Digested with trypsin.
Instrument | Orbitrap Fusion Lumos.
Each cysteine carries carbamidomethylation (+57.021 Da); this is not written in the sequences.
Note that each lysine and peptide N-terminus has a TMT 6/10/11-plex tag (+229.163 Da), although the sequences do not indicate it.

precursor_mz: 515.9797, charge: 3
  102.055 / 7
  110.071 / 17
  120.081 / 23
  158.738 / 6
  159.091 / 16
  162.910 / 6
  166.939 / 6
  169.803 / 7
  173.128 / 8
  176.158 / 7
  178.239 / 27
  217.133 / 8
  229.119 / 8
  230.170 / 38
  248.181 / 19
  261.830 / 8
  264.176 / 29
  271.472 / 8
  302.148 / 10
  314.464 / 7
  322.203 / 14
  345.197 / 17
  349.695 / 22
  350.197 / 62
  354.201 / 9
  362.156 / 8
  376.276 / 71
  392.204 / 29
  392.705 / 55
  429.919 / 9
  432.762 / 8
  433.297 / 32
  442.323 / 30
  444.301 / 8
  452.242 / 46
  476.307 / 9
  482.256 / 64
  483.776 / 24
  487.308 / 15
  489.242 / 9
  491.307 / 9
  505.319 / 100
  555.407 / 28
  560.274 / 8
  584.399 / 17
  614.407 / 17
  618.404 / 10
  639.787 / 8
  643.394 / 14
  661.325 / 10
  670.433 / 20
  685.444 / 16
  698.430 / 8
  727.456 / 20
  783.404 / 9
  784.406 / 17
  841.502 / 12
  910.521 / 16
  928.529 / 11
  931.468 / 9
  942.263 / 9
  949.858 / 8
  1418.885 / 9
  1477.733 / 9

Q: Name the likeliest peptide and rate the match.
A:
1. VILN(deam)GNSLEK | 99%

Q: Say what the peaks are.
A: 102.055 -> imm. E, 230.170 -> whole tag, 376.276 -> y1+, 442.323 -> b2+, 487.308 -> y2-H2O+, 505.319 -> y2+, 555.407 -> b3+, 618.404 -> y3+, 670.433 -> b4+, 727.456 -> b5+, 841.502 -> b6+, 910.521 -> b7-H2O+, 928.529 -> b7+

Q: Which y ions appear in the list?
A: y1, y2 and y3.

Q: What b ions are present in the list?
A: b2, b3, b4, b5, b6 and b7.

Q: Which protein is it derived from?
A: Prostaglandin reductase 2 (PTGR2, A0ABI8A830), residues 165 to 174.